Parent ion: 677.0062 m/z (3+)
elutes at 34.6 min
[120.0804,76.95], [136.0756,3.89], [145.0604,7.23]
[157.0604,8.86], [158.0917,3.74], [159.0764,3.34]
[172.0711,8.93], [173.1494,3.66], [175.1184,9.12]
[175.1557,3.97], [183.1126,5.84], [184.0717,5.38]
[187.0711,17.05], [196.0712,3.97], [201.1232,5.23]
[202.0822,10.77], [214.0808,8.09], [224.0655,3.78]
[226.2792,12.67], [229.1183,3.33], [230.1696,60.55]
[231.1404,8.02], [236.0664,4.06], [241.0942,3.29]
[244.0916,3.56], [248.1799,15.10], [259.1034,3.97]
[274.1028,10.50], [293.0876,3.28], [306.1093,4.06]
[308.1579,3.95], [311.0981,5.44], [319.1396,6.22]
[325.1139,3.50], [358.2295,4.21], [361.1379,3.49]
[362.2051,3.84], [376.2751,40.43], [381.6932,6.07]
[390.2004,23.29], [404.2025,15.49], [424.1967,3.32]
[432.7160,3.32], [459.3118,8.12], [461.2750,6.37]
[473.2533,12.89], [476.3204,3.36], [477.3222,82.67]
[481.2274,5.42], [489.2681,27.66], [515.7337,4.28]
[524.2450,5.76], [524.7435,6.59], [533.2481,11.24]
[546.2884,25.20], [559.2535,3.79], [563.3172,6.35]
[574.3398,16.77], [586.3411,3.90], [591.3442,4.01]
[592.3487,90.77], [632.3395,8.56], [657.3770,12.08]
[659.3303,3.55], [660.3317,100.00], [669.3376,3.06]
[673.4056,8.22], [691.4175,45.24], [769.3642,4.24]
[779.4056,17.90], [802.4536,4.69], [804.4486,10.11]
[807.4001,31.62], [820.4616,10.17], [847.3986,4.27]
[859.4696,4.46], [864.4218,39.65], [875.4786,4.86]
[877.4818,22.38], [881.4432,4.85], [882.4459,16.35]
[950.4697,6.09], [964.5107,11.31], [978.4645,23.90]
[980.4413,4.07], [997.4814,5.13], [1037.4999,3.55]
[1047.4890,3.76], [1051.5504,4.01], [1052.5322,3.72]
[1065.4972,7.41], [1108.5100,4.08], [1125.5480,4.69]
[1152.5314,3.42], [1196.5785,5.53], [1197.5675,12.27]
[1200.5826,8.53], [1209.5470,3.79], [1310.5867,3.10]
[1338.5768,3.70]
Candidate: (tmt)-C(cam)VGNFGNSSGEVDTK(tmt) 0.99
Mods: a TMT 6/10/11-plex tag on the N-terminus, carbamidomethylation on C1 and a TMT 6/10/11-plex tag on K15; Mass error: -1.0 ppm; Intensity explained: 73%; Backbone bonds with an ion: 14 of 14; From protein: CWF19-like protein 1 (CWF19L1, Q69YN2); Measured neutral mass: 2027.997 Da; Stretches of unproven order: none
Interpreted peaks:
* 120.0804 = imm F
* 145.0604 = int SG
* 159.0764 = int GE-28
* 172.0711 = int GN
* 184.0717 = int NS-18
* 187.0711 = int GE
* 201.1232 = int EV-28
* 202.0822 = int NS
* 229.1183 = int EV
* 230.1696 = cleaved tag
* 241.0942 = int GNS-18
* 259.1034 = int GNS
* 274.1028 = int SGE
* 319.1396 = int GNF
* 362.2051 = a1
* 376.2751 = y1
* 390.2004 = b1
* 459.3118 = y2-18
* 461.2750 = a2
* 477.3222 = y2
* 489.2681 = b2
* 546.2884 = b3
* 574.3398 = y3-18
* 592.3487 = y3
* 632.3395 = a4
* 660.3317 = b4
* 673.4056 = y4-18
* 691.4175 = y4
* 779.4056 = a5
* 802.4536 = y5-18
* 807.4001 = b5
* 820.4616 = y5
* 847.3986 = b6-17
* 859.4696 = y6-18
* 864.4218 = b6
* 877.4818 = y6
* 950.4697 = a7
* 964.5107 = y7
* 978.4645 = b7
* 1037.4999 = a8
* 1047.4890 = b8-18
* 1051.5504 = y8
* 1065.4972 = b8
* 1152.5314 = b9
* 1209.5470 = b10

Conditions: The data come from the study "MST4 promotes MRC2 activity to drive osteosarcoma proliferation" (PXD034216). In terms of species, the sample is from Homo sapiens. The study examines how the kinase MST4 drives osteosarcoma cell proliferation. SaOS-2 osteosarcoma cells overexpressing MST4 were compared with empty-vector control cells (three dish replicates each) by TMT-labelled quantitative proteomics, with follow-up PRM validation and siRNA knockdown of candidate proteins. Conditions of this sample: strain: SaOS-2; material: osteosarcoma cells; tmt mix: MST4 overexpression and empty vector control, three replicates each. The protease here was trypsin. Run on Orbitrap Fusion, fragmented with HCD.